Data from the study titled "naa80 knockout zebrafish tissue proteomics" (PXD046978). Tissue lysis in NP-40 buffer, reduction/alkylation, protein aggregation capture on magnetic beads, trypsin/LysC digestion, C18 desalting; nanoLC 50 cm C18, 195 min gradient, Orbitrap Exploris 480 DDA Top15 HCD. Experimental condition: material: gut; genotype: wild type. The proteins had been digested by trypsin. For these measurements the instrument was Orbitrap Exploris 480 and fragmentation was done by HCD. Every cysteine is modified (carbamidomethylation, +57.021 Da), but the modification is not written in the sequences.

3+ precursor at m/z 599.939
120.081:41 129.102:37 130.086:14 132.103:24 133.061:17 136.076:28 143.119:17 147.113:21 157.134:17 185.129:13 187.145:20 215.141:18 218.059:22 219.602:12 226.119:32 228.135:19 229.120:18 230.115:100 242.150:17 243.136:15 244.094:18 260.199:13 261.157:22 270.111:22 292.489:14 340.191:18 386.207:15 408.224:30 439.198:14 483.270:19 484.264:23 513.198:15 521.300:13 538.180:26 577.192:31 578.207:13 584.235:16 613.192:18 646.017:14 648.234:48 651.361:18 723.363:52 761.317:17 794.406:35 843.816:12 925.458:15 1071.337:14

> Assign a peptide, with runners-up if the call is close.
M(+15.99)GDQEALDQASDIFNK (firm)

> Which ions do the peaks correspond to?
723.363 -> y6 | 648.234 -> b6 | 120.081 -> imm. F | 129.102 -> y1-18 | 794.406 -> y7 | 577.192 -> b5 | 408.224 -> y3 | 261.157 -> y2 | 147.113 -> y1 | 761.317 -> b7 | 584.235 -> b6-64 | 513.198 -> b5-64 | 130.086 -> y1-17 | 521.300 -> y4